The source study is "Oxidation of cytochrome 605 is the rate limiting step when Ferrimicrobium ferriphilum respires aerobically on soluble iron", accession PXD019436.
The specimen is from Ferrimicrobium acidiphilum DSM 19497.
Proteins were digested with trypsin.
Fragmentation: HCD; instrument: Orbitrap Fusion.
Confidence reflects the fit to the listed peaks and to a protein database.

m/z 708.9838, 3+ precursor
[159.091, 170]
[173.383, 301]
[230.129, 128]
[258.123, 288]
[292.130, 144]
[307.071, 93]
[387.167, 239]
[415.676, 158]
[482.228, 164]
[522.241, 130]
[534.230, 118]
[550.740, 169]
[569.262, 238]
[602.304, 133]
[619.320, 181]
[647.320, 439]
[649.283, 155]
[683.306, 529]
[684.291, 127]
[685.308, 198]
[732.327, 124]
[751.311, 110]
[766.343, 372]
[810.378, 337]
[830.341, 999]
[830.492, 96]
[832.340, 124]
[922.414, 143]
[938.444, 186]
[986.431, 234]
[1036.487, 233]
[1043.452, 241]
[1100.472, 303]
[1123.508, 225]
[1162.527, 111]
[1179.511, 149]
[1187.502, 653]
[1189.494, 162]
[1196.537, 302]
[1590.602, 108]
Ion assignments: y4 (482.23); y5 (569.26); y6 (683.31); y7 (830.34); y7^2+ (415.68); y9 (986.43); y10 (1043.45); y11 (1100.47); y11^2+ (550.74); y12 (1187.50); b2 (258.12); b3 (387.17); b4 (534.23); b5 (647.32); b6 (810.38); b7 (938.44); b11 (1196.54); y7-CH4SO (766.34); y12-CH4SO (1123.51); y13-H2O^2+ (649.28); b11-NH3 (1179.51); a2 (230.13); internal-YQ (292.13); imm W (159.09)
Potential peptides:
1. WAEFLYQSGGGVM(ox)NSTM(ox)SK (confidence 0.99)
Modifications: oxidation on M13 and oxidation on M17; Monoisotopic mass: 2123.9292 Da; Precursor error: +0.2 ppm; Matched intensity: 75%; Measured neutral mass: 2123.930 Da; Order taken from the database: W1-A2, T16-K19